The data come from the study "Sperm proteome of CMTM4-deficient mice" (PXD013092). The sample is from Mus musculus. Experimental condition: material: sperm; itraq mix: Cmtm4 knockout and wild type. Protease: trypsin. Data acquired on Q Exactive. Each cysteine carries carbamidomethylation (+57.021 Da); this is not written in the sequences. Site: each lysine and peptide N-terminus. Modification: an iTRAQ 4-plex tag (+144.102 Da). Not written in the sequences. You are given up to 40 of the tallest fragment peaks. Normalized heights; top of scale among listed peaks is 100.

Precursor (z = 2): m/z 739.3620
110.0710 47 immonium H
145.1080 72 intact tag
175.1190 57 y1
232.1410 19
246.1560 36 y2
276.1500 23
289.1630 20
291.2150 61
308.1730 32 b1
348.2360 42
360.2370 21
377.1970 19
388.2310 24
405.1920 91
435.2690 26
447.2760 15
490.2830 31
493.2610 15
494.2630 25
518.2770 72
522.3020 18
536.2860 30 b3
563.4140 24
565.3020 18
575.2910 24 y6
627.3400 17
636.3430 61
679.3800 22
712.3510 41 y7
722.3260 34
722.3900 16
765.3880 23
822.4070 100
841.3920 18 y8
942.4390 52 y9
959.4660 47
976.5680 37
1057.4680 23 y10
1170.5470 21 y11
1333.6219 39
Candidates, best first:
1. YIDTEHGGSQAR (0.99)
Chemical formula: C59[13C]3H96N19[15N]O22
Explained intensity: 32%
Backbone bonds with an ion: 8 of 11
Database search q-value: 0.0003
Organism: Mus musculus
Measured neutral mass: 1476.709 Da